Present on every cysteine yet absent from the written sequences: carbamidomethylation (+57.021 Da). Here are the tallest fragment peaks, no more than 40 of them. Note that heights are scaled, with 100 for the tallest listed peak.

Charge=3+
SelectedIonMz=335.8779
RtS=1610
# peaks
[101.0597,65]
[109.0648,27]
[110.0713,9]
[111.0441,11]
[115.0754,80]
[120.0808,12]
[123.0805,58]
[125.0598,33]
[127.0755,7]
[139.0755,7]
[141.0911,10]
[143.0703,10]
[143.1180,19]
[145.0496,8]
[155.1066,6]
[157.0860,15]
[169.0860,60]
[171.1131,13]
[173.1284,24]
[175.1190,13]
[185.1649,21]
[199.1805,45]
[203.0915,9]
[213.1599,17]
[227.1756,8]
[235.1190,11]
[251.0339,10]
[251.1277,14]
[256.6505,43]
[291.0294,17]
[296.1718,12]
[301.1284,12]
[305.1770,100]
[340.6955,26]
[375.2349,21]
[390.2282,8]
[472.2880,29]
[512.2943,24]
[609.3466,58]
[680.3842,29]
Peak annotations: {"y1": 175.12, "y3": 375.23, "y4": 512.29, "y4^2+": 256.65, "y5": 609.35, "y5^2+": 305.18, "y6": 680.38, "y6^2+": 340.70, "y7^2+": 390.23, "b2": 227.18, "y5-H2O^2+": 296.17, "a2": 199.18, "Imm-H": 110.07}
Match: LLVAPHSLR [99%]
Modified residues: none; Precursor error: -1.2 ppm; Explained intensity: 40%; Bonds covered: 6 of 8; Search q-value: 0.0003; From protein: Polyphosphate kinase (ppk, A0AB37XCY1); Protein's organism: Streptomyces albidoflavus; Observed mass: 1004.612 Da

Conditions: The peptides come from proteins digested with trypsin. Mass spectrometer: Orbitrap Exploris 480. Fragmentation method: HCD.